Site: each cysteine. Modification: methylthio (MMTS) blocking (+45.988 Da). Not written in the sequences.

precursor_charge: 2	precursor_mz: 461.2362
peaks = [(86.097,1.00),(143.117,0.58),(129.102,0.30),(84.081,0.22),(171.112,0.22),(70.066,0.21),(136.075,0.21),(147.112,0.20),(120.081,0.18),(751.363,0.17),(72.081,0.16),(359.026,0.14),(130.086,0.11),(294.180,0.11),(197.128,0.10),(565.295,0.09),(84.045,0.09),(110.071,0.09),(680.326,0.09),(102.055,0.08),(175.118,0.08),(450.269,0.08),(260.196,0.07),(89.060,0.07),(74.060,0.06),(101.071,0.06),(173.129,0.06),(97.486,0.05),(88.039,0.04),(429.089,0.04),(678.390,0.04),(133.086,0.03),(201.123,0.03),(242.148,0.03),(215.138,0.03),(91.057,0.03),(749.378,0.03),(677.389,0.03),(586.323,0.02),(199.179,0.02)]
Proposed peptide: GLADN[Deamidated]GVFK
Match confidence: 99%
Elemental formula: C41H64N10O14
Theoretical neutral mass: 920.4603 Da
Error: -2.7 ppm
Matched intensity: 68%
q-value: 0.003
Stretches of unproven order: G1-L2, G6-V7
Fragment annotation:
147.112,y1
294.180,y2
450.269,y4
565.295,y5
680.326,y6
751.363,y7
171.112,b2
242.148,b3
129.102,y1-18
130.086,y1-17
143.117,a2
72.081,immonium V
84.081,immonium K-17
86.097,immonium L/I
88.039,immonium D
120.081,immonium F

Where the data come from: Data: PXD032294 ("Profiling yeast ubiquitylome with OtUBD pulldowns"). Species: Saccharomyces cerevisiae. Experimental condition: material: whole cell lysate, affinity pulldown eluate; medium: YPD; time: mid-exponential phase. The digesting enzyme was trypsin. The spectra were recorded on Q Exactive.